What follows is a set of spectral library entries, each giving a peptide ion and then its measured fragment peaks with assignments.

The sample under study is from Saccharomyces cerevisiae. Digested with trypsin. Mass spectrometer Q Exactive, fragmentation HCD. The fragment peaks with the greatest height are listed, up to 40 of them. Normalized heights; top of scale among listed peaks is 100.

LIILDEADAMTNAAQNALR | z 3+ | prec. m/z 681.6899
157.133 6 internal-AL-CO
166.085 3
175.118 5 y1
185.127 16 internal-AL
199.180 47 a2
227.174 38 b2
233.163 12
237.122 10
245.075 8 internal-DE
256.164 5
261.158 33
332.195 100
340.258 16 b3
342.202 4 internal-ILD
359.237 5 y3
375.239 3
403.233 37
416.170 3
417.284 17
429.194 3 internal-LDEA
445.278 12
471.299 3
473.279 18 y4
488.320 3
516.311 4
544.216 3
584.313 4 y5-NH3
601.339 26 y5
672.375 43 y6
728.340 3
743.416 23 y7
744.408 4
840.426 4 y8-NH3
841.422 5
857.451 22 y8
883.478 8 b8
941.473 5 y9-NH3
954.511 4 b9
958.508 26 y9
1089.546 5 y10
Assignment confidence: confident